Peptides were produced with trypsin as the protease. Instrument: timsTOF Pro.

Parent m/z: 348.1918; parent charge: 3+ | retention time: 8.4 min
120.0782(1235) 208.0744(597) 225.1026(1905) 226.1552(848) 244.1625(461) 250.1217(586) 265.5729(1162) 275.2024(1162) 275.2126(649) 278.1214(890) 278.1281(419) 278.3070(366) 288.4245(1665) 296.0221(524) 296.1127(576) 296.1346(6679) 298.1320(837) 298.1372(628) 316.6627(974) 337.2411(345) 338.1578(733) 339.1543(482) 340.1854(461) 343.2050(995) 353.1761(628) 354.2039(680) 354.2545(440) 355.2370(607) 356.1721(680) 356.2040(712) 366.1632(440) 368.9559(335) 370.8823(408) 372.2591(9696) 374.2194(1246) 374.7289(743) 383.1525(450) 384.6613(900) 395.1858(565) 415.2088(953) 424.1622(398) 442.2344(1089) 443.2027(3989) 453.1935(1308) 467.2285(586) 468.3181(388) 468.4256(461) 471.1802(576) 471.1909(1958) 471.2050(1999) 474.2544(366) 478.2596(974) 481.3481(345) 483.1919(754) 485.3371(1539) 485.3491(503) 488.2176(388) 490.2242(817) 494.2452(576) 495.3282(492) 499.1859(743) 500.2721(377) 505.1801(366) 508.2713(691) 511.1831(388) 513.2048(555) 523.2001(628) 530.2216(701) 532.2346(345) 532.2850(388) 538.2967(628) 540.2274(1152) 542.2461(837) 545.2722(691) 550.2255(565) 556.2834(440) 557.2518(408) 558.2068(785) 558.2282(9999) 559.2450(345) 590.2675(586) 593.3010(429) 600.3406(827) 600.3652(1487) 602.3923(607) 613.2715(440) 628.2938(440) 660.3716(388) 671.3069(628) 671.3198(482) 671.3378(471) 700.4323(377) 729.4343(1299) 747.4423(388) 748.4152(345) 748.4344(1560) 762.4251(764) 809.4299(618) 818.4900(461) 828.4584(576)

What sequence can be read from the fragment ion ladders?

The precursor m/z of 348.1918 at charge 3+ translates to a neutral mass of 1041.554 Da.

y series, C-terminal end first, starting from the mass of water plus a proton (19.018):
y2 275.2126: +256.1948 = a mass that would fit K + K
y3 372.2591: +97.0465 = P
y4 485.3491: +113.0900 = L/I
y5 600.3652: +115.0161 = D
y6 747.4423: +147.0771 = F
y7 818.4900: +71.0477 = A
From the final y ion to the whole peptide (MH+): 224.07 = a gap of unknown composition

b ladder, starting at 1.007 for a proton, read from the N-terminus:
b2 225.1026: +224.0953 = possibly H + S (order not shown)
b3 296.1346: +71.0320 = A
b4 443.2027: +147.0681 = F
b5 558.2282: +115.0255 = D
b6 671.3198: +113.0916 = L/I
Delta mass, final b ion to full peptide (MH+ minus water): 353.23 = a gap of unknown composition

Result: {224.0953}AFDLP{256.1948}, incomplete where a mass is shown. L stands for leucine or isoleucine, which have the same mass.

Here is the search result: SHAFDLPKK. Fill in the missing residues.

- SH: calculated 224.091, observed 224.0953
- KK: calculated 256.190, observed 256.1948
Whole peptide: calculated 1041.561 Da, measured 1041.554.

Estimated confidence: firm, 99%
Peak identities: 275.21: y2+; 372.26: y3+; 485.35: y4+; 600.37: y5+; 747.44: y6+; 374.22: y6++; 818.49: y7+; 225.10: b2+; 296.13: b3+; 443.20: b4+; 558.23: b5+; 671.32: b6+; 355.24: y3-NH3+; 468.32: y4-NH3+; 729.43: y6-H2O+; 278.13: b3-H2O+; 540.23: b5-H2O+; 415.21: a4+; 226.16: int(PK); 356.17: int(HAF); 120.08: F immonium